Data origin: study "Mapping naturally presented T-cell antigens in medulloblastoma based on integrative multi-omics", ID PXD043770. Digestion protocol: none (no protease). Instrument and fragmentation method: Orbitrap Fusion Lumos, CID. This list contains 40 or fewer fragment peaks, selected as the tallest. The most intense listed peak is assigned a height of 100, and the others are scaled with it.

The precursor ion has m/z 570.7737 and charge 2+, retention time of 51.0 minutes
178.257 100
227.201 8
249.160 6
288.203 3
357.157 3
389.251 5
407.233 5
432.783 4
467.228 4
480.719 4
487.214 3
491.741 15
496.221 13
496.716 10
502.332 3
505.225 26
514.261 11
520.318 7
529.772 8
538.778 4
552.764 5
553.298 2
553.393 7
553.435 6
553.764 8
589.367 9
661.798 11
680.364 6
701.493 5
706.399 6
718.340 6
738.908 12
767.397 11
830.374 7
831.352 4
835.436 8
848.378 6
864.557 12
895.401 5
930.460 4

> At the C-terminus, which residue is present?
Leucine or isoleucine, i.e. L/I.

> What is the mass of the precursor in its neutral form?
1139.533 Da, from (m/z − 1.00728) × 2.

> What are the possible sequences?
GTM(ox)DMSITRL 98%

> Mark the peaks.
{"288.203": "y2", "389.251": "y3", "491.741": "y8++", "496.221": "b9-H2O++", "496.716": "b9-NH3++", "502.332": "y4", "505.225": "b9++", "538.778": "precursor-CH4SO++", "589.367": "y5", "835.436": "y7"}
Probable co-eluting peptide: NPYSGDLTKF (2+), giving y6 680.364, y7 767.397, b8 848.378, y8 930.460